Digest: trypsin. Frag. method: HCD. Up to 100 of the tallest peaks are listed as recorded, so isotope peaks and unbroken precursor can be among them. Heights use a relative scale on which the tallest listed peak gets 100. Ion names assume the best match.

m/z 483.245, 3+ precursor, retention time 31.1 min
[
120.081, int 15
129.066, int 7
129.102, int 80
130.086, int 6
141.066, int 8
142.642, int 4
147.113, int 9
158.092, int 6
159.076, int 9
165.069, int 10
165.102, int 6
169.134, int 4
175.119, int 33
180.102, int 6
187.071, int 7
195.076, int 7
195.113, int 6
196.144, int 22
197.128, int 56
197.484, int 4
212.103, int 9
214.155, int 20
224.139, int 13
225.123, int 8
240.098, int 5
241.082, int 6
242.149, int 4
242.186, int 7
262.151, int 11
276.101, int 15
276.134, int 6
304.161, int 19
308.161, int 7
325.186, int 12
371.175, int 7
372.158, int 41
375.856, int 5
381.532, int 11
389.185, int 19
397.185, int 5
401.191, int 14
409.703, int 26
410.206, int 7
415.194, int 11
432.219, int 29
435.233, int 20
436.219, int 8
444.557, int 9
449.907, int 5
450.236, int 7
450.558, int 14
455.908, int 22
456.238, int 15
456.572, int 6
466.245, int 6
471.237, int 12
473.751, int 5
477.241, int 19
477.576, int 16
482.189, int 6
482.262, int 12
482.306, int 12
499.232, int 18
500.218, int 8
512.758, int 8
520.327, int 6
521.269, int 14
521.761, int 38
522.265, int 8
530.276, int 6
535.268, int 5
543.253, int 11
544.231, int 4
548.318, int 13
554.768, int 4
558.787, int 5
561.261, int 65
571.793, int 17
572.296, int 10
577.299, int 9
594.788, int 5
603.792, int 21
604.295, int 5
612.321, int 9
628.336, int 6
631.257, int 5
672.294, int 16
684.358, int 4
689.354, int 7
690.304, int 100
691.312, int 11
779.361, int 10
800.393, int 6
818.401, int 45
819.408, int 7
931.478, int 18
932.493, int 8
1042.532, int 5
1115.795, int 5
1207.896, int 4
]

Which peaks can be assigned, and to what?
158.09 is y1-17; 175.12 is y1; 214.16 is a2; 224.14 is b2-18; 225.12 is b2-17; 242.15 is b2; 242.19 is LK internal; 276.10 is M[Oxidation]Q internal; 304.16 is y2; 325.19 is b3-64; 371.18 is b3-18; 372.16 is b3-17; 389.19 is b3; 401.19 is y6-17^2+; 409.70 is y6^2+; 410.21 is y6^2+ isotope; 415.19 is y3-17; 432.22 is y3; 435.23 is b7-18^2+; 466.25 is y7^2+; 477.24 is parent-18^3+; 477.58 is parent-18^3+ isotope; 499.23 is b4-18; 500.22 is b4-17; 521.27 is y8-18^2+; 521.76 is y8-17^2+; 522.27 is y8-17^2+ isotope; 530.28 is y8^2+; 543.25 is y4-18; 544.23 is y4-17; 561.26 is y4; 571.79 is y9-64^2+; 572.30 is y9-64^2+ isotope; 594.79 is y9-18^2+; 603.79 is y9^2+; 604.30 is y9^2+ isotope; 612.32 is b5-18; 672.29 is y5-18; 690.30 is y5; 691.31 is y5 isotope; 800.39 is y6-18; 818.40 is y6; 819.41 is y6 isotope; 931.48 is y7

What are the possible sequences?
QLM[Oxidation]QLKEEQER (confidence 0.99)

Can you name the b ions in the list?
b2 and b3.

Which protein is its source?
Differentially expressed in FDCP 6 homolog (DEF6, Q9H4E7), residues 472 to 482.

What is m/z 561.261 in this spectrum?
The ion observed at m/z 561.261 is y4. It represents the last 4 residues (EQER), charge 1+.